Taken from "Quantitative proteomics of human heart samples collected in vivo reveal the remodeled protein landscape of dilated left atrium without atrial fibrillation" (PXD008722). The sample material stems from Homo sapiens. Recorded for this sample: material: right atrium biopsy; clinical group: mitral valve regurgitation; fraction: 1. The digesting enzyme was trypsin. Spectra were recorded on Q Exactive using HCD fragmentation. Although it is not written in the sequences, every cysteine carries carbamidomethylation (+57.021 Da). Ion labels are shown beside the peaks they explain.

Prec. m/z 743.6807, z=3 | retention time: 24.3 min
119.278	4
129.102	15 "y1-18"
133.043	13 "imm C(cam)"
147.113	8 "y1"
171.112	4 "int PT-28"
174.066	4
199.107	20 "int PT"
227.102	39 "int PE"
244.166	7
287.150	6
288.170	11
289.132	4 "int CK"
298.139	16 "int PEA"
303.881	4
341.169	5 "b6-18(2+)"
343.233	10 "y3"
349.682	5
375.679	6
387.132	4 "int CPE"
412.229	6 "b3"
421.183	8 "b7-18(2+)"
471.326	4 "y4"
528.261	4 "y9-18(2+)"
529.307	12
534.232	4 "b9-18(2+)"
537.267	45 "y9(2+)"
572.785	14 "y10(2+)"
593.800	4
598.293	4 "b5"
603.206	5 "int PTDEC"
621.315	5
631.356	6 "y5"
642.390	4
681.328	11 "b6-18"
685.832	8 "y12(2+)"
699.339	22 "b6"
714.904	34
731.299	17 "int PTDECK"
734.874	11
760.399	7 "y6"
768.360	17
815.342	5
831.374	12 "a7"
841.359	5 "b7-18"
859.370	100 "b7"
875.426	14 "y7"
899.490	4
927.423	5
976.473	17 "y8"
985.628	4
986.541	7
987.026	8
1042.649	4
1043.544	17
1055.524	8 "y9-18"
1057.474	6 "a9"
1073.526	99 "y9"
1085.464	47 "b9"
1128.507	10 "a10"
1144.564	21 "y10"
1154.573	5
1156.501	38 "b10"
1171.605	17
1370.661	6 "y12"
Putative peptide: [Formyl]-NLREGTCPEAPTDECKPVK, high, 85%
Calculated mass: 2228.0202 Da | Cleavages seen: 13 of 18 | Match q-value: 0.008 | Source protein: Serotransferrin (TF, P02787)